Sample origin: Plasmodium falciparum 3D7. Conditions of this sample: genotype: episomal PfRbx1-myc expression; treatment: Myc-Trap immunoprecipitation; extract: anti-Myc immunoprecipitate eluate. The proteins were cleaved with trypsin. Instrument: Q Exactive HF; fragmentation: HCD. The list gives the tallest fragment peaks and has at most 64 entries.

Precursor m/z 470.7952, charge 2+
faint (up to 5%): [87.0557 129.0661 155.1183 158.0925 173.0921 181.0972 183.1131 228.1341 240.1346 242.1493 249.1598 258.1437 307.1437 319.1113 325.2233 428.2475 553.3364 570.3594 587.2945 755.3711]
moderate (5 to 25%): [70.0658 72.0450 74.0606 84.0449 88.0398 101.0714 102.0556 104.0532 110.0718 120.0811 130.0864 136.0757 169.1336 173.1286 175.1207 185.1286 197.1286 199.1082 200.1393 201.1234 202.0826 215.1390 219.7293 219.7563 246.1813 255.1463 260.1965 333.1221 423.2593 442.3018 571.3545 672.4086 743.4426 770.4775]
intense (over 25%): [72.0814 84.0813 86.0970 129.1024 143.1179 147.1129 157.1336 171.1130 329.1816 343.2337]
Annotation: 147.11 is y1 +K, 246.18 is y2 +V, 343.23 is y3 +P, 442.30 is y4 +V, 570.36 is y5 +Q, 770.48 is y7 +SI, 171.11 is b2 +AV, 258.14 is b3 +S, 129.10 is y1-H2O, 130.09 is y1-NH3, 325.22 is y3-H2O, 553.34 is y5-NH3, 240.13 is b3-H2O, 143.12 is a2, 169.13 is int. VP-CO, 173.13 is int. SI-CO, 183.11 is int. SI-H2O, 197.13 is int. VP, 200.14 is int. QV-CO, 201.12 is int. SI, 228.13 is int. QV, 242.15 is int. IQ, 329.18 is int. SIQ, 428.25 is int. VSIQ, 70.07 is imm(P), 72.08 is imm(V), 84.04 is imm(Q-NH3), 84.08 is imm(K-NH3), 86.10 is imm(L/I), 101.07 is imm(Q)
Putative peptide: AVSIQVPVK
Match confidence: 99%
Molecular formula: C43H77N11O12; Calculated mass: 939.5753 Da; Mass error: +0.6 ppm; Share of listed intensity explained: 73%; Backbone bonds with an ion: 7 of 8; Protein: 26S proteasome regulatory subunit RPN1, putative (PF3D7_0205900, O96153); Position in protein: 8-16; Organism: Plasmodium falciparum; Neutral mass: 939.576 Da; Order taken from the database: A1-V2